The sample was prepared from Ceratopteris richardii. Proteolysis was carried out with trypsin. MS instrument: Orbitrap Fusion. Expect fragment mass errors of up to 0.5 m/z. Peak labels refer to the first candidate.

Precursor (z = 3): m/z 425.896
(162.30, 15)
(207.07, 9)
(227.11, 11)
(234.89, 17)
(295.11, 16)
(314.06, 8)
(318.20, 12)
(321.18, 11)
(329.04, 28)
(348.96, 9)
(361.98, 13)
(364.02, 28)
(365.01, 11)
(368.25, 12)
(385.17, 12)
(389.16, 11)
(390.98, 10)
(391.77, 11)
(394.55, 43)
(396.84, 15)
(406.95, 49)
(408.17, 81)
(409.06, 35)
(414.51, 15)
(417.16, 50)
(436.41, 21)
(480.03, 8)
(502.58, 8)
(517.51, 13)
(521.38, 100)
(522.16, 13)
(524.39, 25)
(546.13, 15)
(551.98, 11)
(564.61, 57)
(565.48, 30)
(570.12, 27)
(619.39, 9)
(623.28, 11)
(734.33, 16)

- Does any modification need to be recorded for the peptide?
  Nope.

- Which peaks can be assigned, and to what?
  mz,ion
619.39,y5
734.33,y6 +D
436.41,y7^2 +H
521.38,y9^2 +GL
564.61,y10^2 +S
234.89,b2 +FS
207.07,a2
329.04,b6^2 or y8^3

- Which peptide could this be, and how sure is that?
  FSGLHDPLYVK
Estimated probability: 0.99
Also possible: none

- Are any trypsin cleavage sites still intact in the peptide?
  None were missed.

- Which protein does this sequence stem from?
  trans-cinnamate 4-monooxygenase (KP509_14G080000, A0A8T2T9K2), residues 208 to 218.

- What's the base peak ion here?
  At m/z 521.38: y9^2, corresponding to the last 9 residues (GLHDPLYVK), charge 2+.